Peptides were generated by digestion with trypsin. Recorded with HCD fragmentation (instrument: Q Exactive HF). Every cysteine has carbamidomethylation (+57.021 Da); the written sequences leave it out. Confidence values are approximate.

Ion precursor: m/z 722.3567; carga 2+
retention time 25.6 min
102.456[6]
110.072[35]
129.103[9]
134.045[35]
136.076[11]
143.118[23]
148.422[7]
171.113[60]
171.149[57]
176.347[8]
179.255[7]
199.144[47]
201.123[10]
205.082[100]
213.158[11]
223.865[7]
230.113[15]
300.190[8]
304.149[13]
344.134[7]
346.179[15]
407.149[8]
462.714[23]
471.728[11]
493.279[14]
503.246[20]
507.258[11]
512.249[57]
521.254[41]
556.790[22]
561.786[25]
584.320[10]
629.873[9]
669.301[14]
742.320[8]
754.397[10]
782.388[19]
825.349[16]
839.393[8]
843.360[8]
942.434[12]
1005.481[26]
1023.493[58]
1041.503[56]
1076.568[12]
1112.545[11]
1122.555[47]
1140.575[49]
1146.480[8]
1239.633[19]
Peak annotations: y1 +D 134.05, y2 +A 205.08, y3 +V 304.15, b2 +VV 199.14, b3 +M[Oxidation] 346.18, b6 +EGH 669.30, b7 +I 782.39, b10 +GTT 1041.50, b10++ 521.25, b11 +V 1140.58, b12 +V 1239.63, b10-H2O 1023.49, b10-H2O++ 512.25, b11-CH4SO 1076.57, b11-H2O 1122.56, b11-H2O++ 561.79, a2 171.15, int IG-CO 143.12, int IG 171.11, int TV 201.12, int TVV 300.19, H immonium 110.07
Best hit: VVM[Oxidation]EGHIGTTVVAD
Conf.: 0.35
Could also be: VVMGEH[Oxidation]IGTTVVAD [0.30]; VVM[Oxidation]GEHIGTTVVAD [0.10]
Neutral mass: 1442.699 Da